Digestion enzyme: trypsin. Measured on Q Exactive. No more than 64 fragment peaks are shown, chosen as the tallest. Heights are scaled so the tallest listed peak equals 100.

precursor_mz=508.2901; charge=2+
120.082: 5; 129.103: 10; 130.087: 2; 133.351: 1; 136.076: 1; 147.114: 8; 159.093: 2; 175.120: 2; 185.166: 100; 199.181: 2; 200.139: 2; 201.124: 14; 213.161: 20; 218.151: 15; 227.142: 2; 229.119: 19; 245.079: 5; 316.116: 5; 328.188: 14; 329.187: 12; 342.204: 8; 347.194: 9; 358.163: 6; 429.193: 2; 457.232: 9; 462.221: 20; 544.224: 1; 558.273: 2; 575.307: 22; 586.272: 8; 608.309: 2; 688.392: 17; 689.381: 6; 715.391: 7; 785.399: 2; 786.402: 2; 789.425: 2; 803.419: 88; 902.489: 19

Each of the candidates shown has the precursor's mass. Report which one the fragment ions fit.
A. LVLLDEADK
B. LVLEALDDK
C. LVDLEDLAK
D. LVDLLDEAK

Answer D: LVDLLDEAK.

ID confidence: 99%
Peak annotations:
185.166 a2
803.419 y7
575.307 y5
462.221 y4
213.161 b2
902.489 y8
229.119 internal DL
688.392 y6
218.151 y2
328.188 b3
201.124 y2-NH3
329.187 y3-H2O
129.103 y1-H2O
457.232 internal DLLD
347.194 y3
342.204 internal DLL
147.114 y1
358.163 internal LDE
245.079 internal DE
316.116 internal DEA
130.087 y1-NH3
200.139 y2-H2O